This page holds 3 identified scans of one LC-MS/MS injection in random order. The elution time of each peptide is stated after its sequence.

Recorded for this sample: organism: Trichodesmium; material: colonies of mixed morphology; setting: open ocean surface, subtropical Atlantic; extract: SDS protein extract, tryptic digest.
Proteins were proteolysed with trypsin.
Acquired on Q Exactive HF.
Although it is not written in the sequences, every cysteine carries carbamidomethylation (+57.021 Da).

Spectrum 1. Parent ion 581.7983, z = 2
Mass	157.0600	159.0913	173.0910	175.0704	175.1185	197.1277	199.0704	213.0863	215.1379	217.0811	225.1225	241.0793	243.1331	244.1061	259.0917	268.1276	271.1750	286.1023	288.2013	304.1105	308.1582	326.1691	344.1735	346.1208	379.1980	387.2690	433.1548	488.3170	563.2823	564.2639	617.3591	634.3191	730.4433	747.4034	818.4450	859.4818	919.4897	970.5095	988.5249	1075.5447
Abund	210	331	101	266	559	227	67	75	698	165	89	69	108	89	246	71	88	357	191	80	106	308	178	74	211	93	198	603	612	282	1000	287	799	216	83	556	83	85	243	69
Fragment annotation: 175.1185 [y1]; 288.2013 [y2]; 387.2690 [y3]; 488.3170 [y4]; 617.3591 [y5]; 730.4433 [y6]; 859.4818 [y7]; 988.5249 [y8]; 175.0704 [b2]; 304.1105 [b3]; 433.1548 [b4]; 271.1750 [y2-NH3]; 970.5095 [y8-H2O]; 157.0600 [b2-H2O]; 286.1023 [b3-H2O]; 199.0704 [int SE-H2O]; 215.1379 [int EI-CO]; 217.0811 [int SE]; 225.1225 [int EI-H2O]; 241.0793 [int EE-H2O]; 243.1331 [int EI]; 259.0917 [int EE]; 346.1208 [int SEE]
Peptide: SSEEIETVIR
Chance of being right: 99%
Not ruled out: nothing close
RT: 89.2 min

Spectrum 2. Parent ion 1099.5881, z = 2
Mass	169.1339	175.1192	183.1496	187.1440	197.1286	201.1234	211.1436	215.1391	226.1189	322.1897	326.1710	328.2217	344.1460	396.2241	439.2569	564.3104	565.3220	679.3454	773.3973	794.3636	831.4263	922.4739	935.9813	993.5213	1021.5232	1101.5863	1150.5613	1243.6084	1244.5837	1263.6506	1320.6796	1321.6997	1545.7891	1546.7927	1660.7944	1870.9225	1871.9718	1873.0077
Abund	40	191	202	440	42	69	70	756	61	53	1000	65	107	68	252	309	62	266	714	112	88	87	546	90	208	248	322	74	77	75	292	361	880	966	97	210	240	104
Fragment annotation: 175.1192 [y1]; 322.1897 [y2]; 564.3104 [y4]; 679.3454 [y5]; 794.3636 [y6]; 922.4739 [y7]; 1021.5232 [y8]; 1150.5613 [y9]; 1263.6506 [y10]; 1320.6796 [y11]; 1545.7891 [y13]; 773.3973 [y13++]; 1660.7944 [y14]; 1870.9225 [y16]; 935.9813 [y16++]; 215.1391 [b2]; 328.2217 [b3]; 197.1286 [b2-H2O]; 187.1440 [a2]; 183.1496 [int LP-CO]; 211.1436 [int LP]; 226.1189 [int PQ]; 326.1710 [int PLD]; 396.2241 [int PQGL]; 439.2569 [int LPLD]; 1546.7927 [y13 iso1]
Peptide: TLLPLDPQGLEVKDDEIFR
Chance of being right: 99%
Not ruled out: nothing close
RT: 181.4 min

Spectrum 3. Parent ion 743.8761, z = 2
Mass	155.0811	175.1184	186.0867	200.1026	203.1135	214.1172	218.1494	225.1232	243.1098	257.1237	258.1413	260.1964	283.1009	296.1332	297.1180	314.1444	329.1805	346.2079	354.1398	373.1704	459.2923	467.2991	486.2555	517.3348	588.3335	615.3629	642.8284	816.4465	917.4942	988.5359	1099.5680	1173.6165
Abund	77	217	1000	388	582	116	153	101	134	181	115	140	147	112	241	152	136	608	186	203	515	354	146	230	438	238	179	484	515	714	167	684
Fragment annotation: 218.1494 [y2]; 346.2079 [y3]; 459.2923 [y4]; 588.3335 [y5]; 816.4465 [y7]; 917.4942 [y8]; 988.5359 [y9]; 1173.6165 [y11]; 186.0867 [b3]; 314.1444 [b4]; 329.1805 [y3-NH3]; 486.2555 [y9-NH3++]; 1099.5680 [y10-NH3]; 642.8284 [y12-NH3++]; 296.1332 [b4-H2O]; 297.1180 [b4-NH3]; 354.1398 [b5-NH3]; 200.1026 [int AQ]; 257.1237 [int GAQ]
Peptide: GGAQGQATDIEIQAK
Chance of being right: 99%
Not ruled out: nothing close
RT: 66.1 min